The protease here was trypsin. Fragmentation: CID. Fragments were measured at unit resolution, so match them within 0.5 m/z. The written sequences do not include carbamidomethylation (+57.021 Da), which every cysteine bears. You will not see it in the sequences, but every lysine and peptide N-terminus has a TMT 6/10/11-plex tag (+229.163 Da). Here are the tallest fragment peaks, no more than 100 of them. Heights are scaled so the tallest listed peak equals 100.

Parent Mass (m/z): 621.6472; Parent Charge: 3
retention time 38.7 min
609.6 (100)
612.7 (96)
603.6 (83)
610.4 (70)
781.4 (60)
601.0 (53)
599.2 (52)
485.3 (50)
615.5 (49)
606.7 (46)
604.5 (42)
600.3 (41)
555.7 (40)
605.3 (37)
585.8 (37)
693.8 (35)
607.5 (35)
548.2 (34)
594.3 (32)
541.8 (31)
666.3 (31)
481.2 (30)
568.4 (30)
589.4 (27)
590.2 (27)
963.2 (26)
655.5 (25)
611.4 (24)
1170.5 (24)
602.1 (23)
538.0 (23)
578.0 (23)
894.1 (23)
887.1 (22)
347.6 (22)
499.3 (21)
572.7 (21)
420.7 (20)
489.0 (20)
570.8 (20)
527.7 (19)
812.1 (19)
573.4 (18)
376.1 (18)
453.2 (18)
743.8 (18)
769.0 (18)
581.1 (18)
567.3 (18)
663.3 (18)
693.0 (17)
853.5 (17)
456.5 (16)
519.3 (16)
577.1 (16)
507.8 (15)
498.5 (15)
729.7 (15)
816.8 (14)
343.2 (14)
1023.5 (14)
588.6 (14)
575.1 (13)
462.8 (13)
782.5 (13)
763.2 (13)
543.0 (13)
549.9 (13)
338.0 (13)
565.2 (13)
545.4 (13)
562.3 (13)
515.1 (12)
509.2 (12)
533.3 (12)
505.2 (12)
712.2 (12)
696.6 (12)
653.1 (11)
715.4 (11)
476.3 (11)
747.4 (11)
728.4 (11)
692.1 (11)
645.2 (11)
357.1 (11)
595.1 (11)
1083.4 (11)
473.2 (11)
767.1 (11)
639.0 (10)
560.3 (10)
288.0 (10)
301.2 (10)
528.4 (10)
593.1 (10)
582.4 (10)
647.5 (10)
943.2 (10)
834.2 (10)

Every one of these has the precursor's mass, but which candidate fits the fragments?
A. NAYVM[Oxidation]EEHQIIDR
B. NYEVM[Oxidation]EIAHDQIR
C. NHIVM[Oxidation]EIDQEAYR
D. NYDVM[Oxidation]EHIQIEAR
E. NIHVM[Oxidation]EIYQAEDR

C, namely NHIVM[Oxidation]EIDQEAYR. Match counts for b and y ions: 4 for A, 2 for B, 19 for C, 3 for D and 11 for E.

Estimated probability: 0.99
Assignments:
- 666.3: y5
- 781.4: y6
- 1023.5: y8
- 1170.5: y9
- 585.8: y9 2+
- 692.1: y11 2+
- 481.2: b2
- 594.3: b3
- 420.7: b5 2+
- 485.3: b6 2+
- 541.8: b7 2+
- 599.2: b8 2+
- 663.3: b9 2+
- 453.2: a2
- 615.5: precursor-H2O 3+
- 595.1: b3 isotope
- 782.5: y6 isotope